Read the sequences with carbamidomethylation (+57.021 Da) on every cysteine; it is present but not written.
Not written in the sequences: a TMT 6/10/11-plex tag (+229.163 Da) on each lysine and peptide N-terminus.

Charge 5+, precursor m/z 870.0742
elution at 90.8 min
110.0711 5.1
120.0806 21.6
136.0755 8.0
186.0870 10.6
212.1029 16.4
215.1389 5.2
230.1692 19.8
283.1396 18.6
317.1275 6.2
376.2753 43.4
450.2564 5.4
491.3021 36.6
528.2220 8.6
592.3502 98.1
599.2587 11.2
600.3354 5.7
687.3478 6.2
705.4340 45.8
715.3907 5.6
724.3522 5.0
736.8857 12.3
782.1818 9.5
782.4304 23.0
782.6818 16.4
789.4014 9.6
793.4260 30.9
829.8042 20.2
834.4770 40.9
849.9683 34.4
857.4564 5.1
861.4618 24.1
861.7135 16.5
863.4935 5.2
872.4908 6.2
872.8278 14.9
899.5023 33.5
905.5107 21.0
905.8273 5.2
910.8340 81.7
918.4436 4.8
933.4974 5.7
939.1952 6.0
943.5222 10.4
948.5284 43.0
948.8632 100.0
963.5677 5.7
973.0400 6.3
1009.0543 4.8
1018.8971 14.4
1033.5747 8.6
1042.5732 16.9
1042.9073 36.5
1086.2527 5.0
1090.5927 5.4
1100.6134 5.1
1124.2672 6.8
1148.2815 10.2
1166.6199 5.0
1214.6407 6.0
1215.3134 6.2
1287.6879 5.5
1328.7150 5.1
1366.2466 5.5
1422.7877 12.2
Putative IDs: {"MLAEDELRDAVLLVFANKQDLPNAMNAAEITDK": "99%"}
Modified residues: only the fixed ones
Calculated mass: 4345.3270 Da
Precursor mass error: +1.7 ppm
Explained intensity: 80%
Bond coverage: 22 of 32
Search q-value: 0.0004
Order not shown by the fragments: M1-D5, L7-A10, A16-K18, P22-N23
Ion assignments:
b21(3+) isotope 948.8632
y3 592.3502
b20(3+) 910.8340
y4 705.4340
y1 376.2753
b21(3+) 948.5284
y5 834.4770
y2 491.3021
b24(3+) isotope 1042.9073
b13(2+) 849.9683
b14(2+) 899.5023
b12(2+) 793.4260
imm F 120.0806
y6 905.5107
b18(3+) 829.8042
tag ion 230.1692
internal-PNA 283.1396
b24(3+) 1042.5732
internal-PN 212.1029
b19(3+) isotope 872.8278
b23(3+) 1018.8971
b11(2+) 736.8857
internal-PNAMNA 599.2587
internal-AN 186.0870
b5 789.4014
internal-PNAMN 528.2220
b26(3+) 1124.2672
b15(2+) 973.0400
internal-NAM 317.1275
b19(3+) 872.4908
b10(2+) 687.3478
b29(3+) 1214.6407
internal-NKQD 715.3907
y8 1090.5927
internal-IT 215.1389
b25(3+) 1086.2527
b6 918.4436

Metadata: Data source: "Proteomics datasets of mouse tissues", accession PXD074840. In terms of species, the sample is from Mus musculus. Sample details: strain: C57BL/6N; sex: male and female mixed in TMT set. Proteolytic enzyme: trypsin. Instrument used: Orbitrap Exploris 240. Fragmentation used: HCD.